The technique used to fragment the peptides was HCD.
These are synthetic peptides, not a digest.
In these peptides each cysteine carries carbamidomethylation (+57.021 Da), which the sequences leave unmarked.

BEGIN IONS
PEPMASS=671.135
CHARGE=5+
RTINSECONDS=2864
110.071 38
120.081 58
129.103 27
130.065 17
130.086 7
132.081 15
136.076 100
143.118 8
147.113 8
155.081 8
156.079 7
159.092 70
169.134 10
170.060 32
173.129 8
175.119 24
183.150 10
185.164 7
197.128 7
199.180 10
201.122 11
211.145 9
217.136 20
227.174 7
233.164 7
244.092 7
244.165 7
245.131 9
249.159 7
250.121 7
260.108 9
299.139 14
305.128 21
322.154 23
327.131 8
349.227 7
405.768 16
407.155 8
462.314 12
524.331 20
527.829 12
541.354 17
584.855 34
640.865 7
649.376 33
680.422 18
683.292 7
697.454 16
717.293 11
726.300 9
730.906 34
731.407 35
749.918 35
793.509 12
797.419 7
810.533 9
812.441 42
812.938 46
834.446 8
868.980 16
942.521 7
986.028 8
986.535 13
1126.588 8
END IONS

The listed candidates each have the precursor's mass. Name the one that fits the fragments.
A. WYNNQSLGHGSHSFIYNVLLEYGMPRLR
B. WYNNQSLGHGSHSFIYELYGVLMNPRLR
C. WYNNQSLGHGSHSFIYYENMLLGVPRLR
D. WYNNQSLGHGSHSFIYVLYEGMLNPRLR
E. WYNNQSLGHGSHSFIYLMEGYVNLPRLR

WYNNQSLGHGSHSFIYYENMLLGVPRLR, option C. Compare the matched b and y ions: 8 for A, 8 for B, 16 for C, 8 for D and 8 for E.

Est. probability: 0.99
Fragment assignments:
136.076	Imm-Y
159.092	Imm-W
120.081	Imm-F
812.938	y13(2+) 13C
812.441	y13(2+)
110.071	Imm-H
731.407	y12(2+) 13C
584.855	y10(2+)
730.906	y12(2+)
649.376	y11(2+)
175.119	y1
322.154	a2
217.136	ML-28 internal
524.331	y4-17
680.422	y6-17
541.354	y4
405.768	y7(2+)
868.980	y14(2+)
697.454	y6
986.535	y16(2+) 13C
462.314	y8(2+)
793.509	y7-17
527.829	y9(2+)
201.122	SL internal
169.134	VP-28 internal
199.180	LL-28 internal
726.300	b13-17(2+)
810.533	y7
245.131	ML internal
986.028	y16(2+)
1126.588	y19(2+)
173.129	SL-28 internal
407.155	YEN internal
942.521	y15(2+)
197.128	VP internal
349.227	y6(2+)
244.092	EN internal
640.865	y11-17(2+)
227.174	LL internal